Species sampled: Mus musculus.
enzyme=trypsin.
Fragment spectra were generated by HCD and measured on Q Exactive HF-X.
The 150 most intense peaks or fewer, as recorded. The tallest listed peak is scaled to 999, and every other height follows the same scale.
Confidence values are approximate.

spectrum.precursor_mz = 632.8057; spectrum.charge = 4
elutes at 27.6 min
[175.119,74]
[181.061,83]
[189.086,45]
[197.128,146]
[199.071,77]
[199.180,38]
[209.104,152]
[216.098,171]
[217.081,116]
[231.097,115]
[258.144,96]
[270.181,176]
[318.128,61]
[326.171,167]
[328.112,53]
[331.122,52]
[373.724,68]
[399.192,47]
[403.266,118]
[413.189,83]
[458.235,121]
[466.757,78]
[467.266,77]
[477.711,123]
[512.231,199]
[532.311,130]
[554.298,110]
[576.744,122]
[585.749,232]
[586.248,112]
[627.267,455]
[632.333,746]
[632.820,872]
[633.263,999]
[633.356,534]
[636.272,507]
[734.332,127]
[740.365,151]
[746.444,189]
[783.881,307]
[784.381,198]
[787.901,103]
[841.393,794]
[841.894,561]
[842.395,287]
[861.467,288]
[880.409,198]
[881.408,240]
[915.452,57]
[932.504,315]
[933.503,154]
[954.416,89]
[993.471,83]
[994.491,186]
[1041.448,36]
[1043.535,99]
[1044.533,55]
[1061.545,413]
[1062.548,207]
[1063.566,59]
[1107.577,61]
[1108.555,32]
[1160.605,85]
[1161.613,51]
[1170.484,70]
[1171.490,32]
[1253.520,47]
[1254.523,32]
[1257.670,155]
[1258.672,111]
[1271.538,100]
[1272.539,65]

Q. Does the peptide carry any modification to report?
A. None to report.

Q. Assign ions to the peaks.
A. 403.266 y(3) +KQK; 532.311 y(4) +E; 746.444 y(6) +LT; 373.724 y(6)^2; 861.467 y(7) +D; 932.504 y(8) +A; 466.757 y(8)^2; 1061.545 y(9) +E; 1160.605 y(10) +V; 1257.670 y(11) +P; 787.901 y(14)^2 +SET; 209.104 b(2) +HA; 413.189 b(7)^2; 954.416 b(8) +E; 477.711 b(8)^2; 1041.448 b(9) +S; 1170.484 b(10) +E; 585.749 b(10)^2; 1271.538 b(11) +T; 636.272 b(11)^2; 734.332 b(13)^2 +PV; 258.144 y(2)-17; 1043.535 y(9)-18; 576.744 b(10)-18^2; 1253.520 b(11)-18; 627.267 b(11)-18^2; 189.086 int ES-28; 197.128 int PV; 199.071 int ES-18; 217.081 int ES; 231.097 int ET; 318.128 int SET; 326.171 int PVE; 512.231 int PVEAD; 586.248 b(10)^2 M+1; 933.503 y(8) M+1; 1044.533 y(9)-18 M+1; 1062.548 y(9) M+1; 1161.613 y(10) M+1; 1171.490 b(10) M+1; 1254.523 b(11)-18 M+1; 1258.672 y(11) M+1; 1272.539 b(11) M+1

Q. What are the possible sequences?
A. HAKETEEESETPVEADLTEKQK (99%)

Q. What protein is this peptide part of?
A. Metastasis-associated protein MTA3 (Mta3, Q924K8), residues 62 to 83.

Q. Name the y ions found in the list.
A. y3, y4, y6, y7, y8, y9, y10, y11 and y14.

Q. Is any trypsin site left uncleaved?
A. Yes; the enzyme missed 2, after K3 and K20.